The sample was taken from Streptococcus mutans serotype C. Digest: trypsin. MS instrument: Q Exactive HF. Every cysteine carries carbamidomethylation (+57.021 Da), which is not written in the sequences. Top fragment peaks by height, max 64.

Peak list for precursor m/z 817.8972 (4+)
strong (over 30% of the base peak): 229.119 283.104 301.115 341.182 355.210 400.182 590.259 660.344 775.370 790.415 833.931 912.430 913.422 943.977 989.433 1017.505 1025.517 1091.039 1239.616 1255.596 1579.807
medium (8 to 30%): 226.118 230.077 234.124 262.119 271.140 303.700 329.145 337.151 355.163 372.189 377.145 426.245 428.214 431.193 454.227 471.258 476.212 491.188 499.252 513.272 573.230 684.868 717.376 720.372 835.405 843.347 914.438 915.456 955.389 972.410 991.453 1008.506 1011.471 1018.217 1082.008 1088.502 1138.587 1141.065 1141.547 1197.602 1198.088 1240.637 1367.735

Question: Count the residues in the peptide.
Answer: A total of 29 residues.

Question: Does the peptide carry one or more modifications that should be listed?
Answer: No, there is none to report.

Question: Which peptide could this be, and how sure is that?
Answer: VEGNVNFDNVFFGYSPDKTIIHDFSAHAK
Confidence: almost certain

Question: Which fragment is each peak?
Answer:
b(2) 229.119
int DN 230.077
int NF-CO 234.124
int NF 262.119
int GNV 271.140
int EGN-H2O 283.104
int EGN 301.115
int DNV 329.145
int PDK 341.182
y(3) 355.210
a(4) 372.189
int NFD 377.145
b(4) 400.182
y(4) 426.245
int SPDK 428.214
a(5) 471.258
int VNFD 476.212
int NFDN 491.188
b(5) 499.252
y(5) 513.272
y(6) 660.344
y(7) 775.370
y(14)²⁺ 790.415
y(15)²⁺ 833.931
y(8) 912.430
y(16)²⁺ 915.456
y(17)²⁺ 943.977
b(9)-NH3 972.410
b(9) 989.433
y(9)-NH3 1008.506
y(18)²⁺ 1017.505
y(9) 1025.517
b(10) 1088.502
y(19)²⁺ 1091.039
y(10) 1138.587
y(21)²⁺ 1197.602
y(12) 1367.735
y(14) 1579.807

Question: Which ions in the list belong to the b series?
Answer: b2, b4, b5, b9 and b10.